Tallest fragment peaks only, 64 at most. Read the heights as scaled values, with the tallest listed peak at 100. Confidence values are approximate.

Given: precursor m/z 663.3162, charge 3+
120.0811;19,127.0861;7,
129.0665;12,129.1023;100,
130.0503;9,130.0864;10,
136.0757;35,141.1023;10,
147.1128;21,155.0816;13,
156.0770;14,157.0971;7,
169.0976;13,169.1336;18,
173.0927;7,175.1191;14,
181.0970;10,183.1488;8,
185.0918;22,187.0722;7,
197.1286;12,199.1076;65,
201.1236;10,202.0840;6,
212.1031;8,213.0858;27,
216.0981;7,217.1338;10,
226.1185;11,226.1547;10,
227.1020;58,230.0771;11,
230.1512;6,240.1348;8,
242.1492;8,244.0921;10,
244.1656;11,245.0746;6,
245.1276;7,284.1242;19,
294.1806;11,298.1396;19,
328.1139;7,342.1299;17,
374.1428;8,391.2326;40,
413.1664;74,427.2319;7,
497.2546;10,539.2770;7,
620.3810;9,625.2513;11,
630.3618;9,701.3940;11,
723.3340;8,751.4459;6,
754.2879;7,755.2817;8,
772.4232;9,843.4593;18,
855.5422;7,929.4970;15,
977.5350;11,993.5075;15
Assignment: GAIPEADPDEPM[Oxidation]ETKPFK - 90%
Mods: oxidation on M12; Calculated monoisotopic mass: 1986.9245 Da; Stretches of unproven order: G1-A2, P4-A6, D7-E10, P11-E13, T14-K15
Fragment annotation:
| m/z | ion |
|---|---|
| 120.08 | imm(F) |
| 129.07 | b2 |
| 129.10 | y1-H2O |
| 130.09 | y1-NH3 |
| 147.11 | y1 |
| 242.15 | b3 |
| 294.18 | y2 |
| 391.23 | y3 |
| 497.25 | y8 2+ |
| 539.28 | b6 |
| 620.38 | y5 |
| 993.51 | y8 |

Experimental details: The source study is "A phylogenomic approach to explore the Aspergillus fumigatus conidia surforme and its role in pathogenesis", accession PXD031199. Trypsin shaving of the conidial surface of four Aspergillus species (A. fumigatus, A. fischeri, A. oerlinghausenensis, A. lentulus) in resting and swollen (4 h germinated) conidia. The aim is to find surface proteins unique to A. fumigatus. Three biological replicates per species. Sample conditions: material: conidial surface peptides (trypsin shaving); medium: potato dextrose agar. Digestion of the proteins employed trypsin. Instrument of acquisition: Q Exactive HF.